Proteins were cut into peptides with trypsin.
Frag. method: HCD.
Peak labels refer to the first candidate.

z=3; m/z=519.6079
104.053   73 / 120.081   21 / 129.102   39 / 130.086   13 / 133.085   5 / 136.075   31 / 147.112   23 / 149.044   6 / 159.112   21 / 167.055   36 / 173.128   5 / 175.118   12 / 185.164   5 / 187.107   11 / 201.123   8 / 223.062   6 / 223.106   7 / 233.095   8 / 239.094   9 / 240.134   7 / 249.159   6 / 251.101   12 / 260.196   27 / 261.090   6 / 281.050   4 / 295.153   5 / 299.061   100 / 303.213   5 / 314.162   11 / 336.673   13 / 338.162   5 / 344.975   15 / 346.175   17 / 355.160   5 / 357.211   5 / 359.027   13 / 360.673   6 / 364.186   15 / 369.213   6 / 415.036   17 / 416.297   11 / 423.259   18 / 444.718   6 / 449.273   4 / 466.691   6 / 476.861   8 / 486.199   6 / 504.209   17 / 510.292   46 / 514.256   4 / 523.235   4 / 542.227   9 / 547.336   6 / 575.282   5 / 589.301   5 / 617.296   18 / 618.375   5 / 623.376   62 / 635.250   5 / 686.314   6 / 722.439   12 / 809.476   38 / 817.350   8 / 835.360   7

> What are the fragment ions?
* 104.05 = imm. M
* 623.38 = y5+
* 510.29 = y4+
* 129.10 = y1-H2O+
* 809.48 = y7+
* 136.08 = imm. Y
* 260.20 = y2+
* 147.11 = y1+
* 159.11 = int. SV-CO
* 617.30 = b5+
* 423.26 = y3+
* 504.21 = b4+
* 346.18 = int. LSY-H2O
* 364.19 = int. LSY
* 130.09 = y1-NH3+
* 722.44 = y6+
* 251.10 = int. SY
* 187.11 = int. SV
* 201.12 = int. LS
* 817.35 = b7-H2O+
* 233.10 = a2+
* 835.36 = b7+
* 223.11 = int. SY-CO
* 261.09 = b2+
* 486.20 = b4-H2O+
* 173.13 = int. LS-CO
* 357.21 = int. KDI
* 589.30 = a5+

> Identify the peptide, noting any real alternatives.
MEKDIMSVLSYLK
Est. probability: 99%